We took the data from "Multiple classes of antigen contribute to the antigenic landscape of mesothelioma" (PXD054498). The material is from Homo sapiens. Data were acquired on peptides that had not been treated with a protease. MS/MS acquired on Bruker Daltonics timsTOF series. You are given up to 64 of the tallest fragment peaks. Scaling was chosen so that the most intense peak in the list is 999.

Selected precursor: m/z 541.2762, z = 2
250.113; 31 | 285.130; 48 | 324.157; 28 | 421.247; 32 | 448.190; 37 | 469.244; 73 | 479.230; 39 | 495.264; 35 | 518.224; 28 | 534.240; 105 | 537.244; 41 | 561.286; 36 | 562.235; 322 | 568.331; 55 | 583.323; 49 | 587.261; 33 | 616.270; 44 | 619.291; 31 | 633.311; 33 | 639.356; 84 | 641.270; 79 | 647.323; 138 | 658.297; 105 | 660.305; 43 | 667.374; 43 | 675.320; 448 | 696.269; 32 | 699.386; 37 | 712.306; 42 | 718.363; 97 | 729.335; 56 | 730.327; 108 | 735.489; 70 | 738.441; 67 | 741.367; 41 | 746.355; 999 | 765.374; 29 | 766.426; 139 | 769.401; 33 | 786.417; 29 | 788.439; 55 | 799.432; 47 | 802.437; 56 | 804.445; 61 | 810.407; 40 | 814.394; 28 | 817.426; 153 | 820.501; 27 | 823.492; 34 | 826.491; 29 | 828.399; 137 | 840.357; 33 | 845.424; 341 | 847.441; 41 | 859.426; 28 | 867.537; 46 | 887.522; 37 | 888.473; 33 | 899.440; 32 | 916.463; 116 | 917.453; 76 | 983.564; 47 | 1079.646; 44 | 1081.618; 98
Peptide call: NYFHLAVAF (prob. 99%)
Molecular formula: C54H72N12O12
Share of listed intensity explained: 62%
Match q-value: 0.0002
Precursor neutral mass: 1080.538 Da
Order not shown by the fragments: N1-Y2, F3-H4
Assignments:
m/z 804.445: y(7)
m/z 562.235: b(4)
m/z 675.320: b(5)
m/z 746.355: b(6)
m/z 845.424: b(7)
m/z 916.463: b(8)
m/z 658.297: b(5)-NH3
m/z 729.335: b(6)-NH3
m/z 828.399: b(7)-NH3
m/z 899.440: b(8)-NH3
m/z 250.113: a(2)
m/z 534.240: a(4)
m/z 647.323: a(5)
m/z 718.363: a(6)
m/z 817.426: a(7)
m/z 888.473: a(8)
m/z 285.130: internal-FH
m/z 421.247: internal-HLAV
m/z 448.190: internal-YFH
m/z 561.286: internal-YFHL
m/z 917.453: b(8) isotope